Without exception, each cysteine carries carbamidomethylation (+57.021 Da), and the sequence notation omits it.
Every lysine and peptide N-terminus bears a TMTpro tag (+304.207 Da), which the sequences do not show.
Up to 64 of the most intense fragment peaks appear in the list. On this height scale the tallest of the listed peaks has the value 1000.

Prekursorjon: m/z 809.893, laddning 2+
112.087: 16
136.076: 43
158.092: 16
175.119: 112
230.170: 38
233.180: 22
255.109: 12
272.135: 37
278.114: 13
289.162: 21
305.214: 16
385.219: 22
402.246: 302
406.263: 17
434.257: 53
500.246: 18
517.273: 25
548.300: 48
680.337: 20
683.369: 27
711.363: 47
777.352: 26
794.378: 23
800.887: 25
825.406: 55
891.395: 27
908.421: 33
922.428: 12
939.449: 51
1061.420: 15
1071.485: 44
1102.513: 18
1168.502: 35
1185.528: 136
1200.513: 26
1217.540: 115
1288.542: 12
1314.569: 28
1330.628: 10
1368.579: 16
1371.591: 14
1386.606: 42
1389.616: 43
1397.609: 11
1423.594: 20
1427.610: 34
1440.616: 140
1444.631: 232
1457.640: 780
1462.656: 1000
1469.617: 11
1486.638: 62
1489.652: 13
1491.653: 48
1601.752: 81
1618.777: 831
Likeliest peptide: ENYNNYDLNR, 99%
Mods: only the fixed ones; Chemical formula: C63[13C]7H104N18[15N]2O24; Explained intensity: 46%; Bond coverage: 9 of 9; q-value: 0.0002; Species: Rattus norvegicus; Residues the ladder does not order: none
Annotation: 1618.78 (p), 402.25 (y3), 1185.53 (y9), 1217.54 (b7), 175.12 (y1), 825.41 (b4), 434.26 (b1), 939.45 (b5), 548.30 (b2), 711.36 (b3), 1071.49 (y8), 136.08 (imm(Y)), 272.14 (y2-NH3), 1168.50 (y9-NH3), 908.42 (y7), 891.40 (y7-NH3), 683.37 (a3), 777.35 (y6-NH3), 1200.51 (b7-NH3), 517.27 (y4), 800.89 (p-H2O++), 794.38 (y6), 385.22 (y3-NH3), 289.16 (y2), 680.34 (y5), 1102.51 (b6), 500.25 (y4-NH3), 406.26 (a1), 112.09 (imm(R-NH3)), 305.21 (cleaved tag), 158.09 (y1-NH3), 922.43 (b5-NH3), 1330.63 (b8)

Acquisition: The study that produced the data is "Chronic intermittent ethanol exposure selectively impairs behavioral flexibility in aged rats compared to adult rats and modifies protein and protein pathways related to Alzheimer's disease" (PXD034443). Origin (species): Rattus norvegicus. Sample conditions: material: hippocampus; time: young adult (8 weeks old at start); tmt mix: ethanol gavage and water gavage rats; fraction: 12. Digestion: trypsin. Instrument | Q Exactive HF.